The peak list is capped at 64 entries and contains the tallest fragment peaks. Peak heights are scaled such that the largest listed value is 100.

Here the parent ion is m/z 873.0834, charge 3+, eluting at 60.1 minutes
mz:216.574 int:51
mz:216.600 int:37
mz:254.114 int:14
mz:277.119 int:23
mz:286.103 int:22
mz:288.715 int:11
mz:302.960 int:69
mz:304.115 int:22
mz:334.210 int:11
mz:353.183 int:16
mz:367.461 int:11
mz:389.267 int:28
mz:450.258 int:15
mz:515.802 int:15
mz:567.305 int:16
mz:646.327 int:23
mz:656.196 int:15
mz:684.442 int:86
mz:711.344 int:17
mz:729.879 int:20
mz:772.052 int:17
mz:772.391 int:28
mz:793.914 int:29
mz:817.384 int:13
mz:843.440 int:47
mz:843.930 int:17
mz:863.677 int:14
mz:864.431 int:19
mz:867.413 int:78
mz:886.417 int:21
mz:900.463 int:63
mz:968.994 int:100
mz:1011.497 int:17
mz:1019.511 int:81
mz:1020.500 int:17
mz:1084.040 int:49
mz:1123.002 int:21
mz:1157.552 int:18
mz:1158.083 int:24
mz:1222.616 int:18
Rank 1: SSEFETHNVQMGLEEVQNINRR
Conf.: 90%
Chemical formula: C108H173N35O39S; Monoisotopic mass: 2616.2351 Da; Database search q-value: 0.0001; From protein: Methylcytosine dioxygenase TET2 (TET2, Q6N021); Location: 794-815; Species: Homo sapiens; Neutral mass: 2616.228 Da; Order taken from the database: S1-E3, M11-E15, V16-R22
Peak identities: [(277.119, "int(EF)"), (286.103, "b3-18"), (304.115, "b3"), (450.258, "y7^2"), (729.879, "y12^2"), (772.052, "y19^3"), (772.391, "y19^3 13C"), (793.914, "y13^2"), (843.440, "y14^2"), (867.413, "p-17^3"), (900.463, "y15^2"), (968.994, "y16^2"), (1019.511, "y17^2"), (1084.040, "y18^2")]

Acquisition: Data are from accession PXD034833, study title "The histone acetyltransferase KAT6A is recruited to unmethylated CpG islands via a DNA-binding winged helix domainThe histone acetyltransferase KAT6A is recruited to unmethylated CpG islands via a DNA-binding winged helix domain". The analysed material came from Homo sapiens. Affinity purification–mass spectrometry to identify interaction partners of the histone acetyltransferase KAT6A. FLAG-HA-tagged wild-type KAT6A, a winged helix WH1 KQ-AA DNA-binding mutant and a FLAG-HA-GFP control were stably expressed in HEK293 cells and immunoprecipitated, in biological triplicates. Sample conditions: strain: HEK293; material: cells; extract: FLAG immunoprecipitation. The digestion used trypsin. Instrument used: Q Exactive HF. Fragmentation used: HCD.